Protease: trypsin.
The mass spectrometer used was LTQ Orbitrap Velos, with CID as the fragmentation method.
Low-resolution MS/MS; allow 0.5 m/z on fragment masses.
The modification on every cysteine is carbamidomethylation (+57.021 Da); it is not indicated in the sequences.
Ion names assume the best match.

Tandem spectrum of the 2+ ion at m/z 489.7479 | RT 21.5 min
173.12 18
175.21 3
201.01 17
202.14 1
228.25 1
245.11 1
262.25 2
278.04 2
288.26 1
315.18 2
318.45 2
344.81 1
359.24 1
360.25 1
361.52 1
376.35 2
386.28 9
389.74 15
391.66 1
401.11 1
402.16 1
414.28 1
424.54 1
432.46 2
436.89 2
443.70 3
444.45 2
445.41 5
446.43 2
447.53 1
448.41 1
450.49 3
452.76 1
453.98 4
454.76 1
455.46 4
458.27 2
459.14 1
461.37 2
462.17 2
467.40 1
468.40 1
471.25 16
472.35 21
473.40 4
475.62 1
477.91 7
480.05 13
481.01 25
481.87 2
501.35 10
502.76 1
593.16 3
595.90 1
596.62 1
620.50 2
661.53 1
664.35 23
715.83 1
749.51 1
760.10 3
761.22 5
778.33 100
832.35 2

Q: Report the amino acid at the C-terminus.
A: Residue: lysine (K).

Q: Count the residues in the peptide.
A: A total of 9 residues.

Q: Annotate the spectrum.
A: 173.12: a2 | 201.01: b2 | 386.28: y4 | 389.74: y7++ | 481.01: prec-H2O++ | 501.35: y5 | 593.16: b5 | 664.35: y6 | 778.33: y7 | 832.35: b8

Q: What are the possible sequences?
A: SLNYDPAAK (prob. 99%)